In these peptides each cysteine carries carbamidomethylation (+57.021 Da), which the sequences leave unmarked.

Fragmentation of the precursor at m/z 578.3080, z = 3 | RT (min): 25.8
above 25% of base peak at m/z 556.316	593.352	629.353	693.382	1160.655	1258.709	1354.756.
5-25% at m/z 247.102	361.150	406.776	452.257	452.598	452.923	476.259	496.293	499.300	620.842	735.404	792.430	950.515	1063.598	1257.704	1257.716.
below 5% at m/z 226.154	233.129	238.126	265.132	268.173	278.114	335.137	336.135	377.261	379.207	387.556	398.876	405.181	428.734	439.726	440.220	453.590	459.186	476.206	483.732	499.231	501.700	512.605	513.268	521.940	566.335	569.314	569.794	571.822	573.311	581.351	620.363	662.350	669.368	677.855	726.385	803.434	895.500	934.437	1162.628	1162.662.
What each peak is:
361.150  b3-H2O
452.257  y14+++
459.186  b4-NH3
476.206  b4
499.300  y5
556.316  y6
571.822  y12-H2O++
620.363  y13-H2O++
620.842  y13-NH3++
629.353  y13++
669.368  y14-NH3++
693.382  y7
726.385  y15-NH3++
950.515  y10
1063.598  y11
1160.655  y12
1257.704  y13
1354.756  y14
Ranking:
1) YTNPPPIGTVHGPAGVR	0.99
Formula: C78H121N23O22; Monoisotopic mass: 1731.9057 Da; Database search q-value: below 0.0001; Protein's organism: Caulobacter vibrioides; Cleavage: one end was not made by the enzyme; Order not shown by the fragments: Y1-N3, G8-V10, P13-R17

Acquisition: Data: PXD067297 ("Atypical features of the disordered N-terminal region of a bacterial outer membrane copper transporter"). Origin (species): Caulobacter vibrioides NA1000. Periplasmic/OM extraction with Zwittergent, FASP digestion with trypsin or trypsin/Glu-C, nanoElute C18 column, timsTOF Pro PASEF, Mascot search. Recorded for this sample: strain: NA1000; medium: PYE. Enzyme: trypsin. The peptides were measured on timsTOF Pro.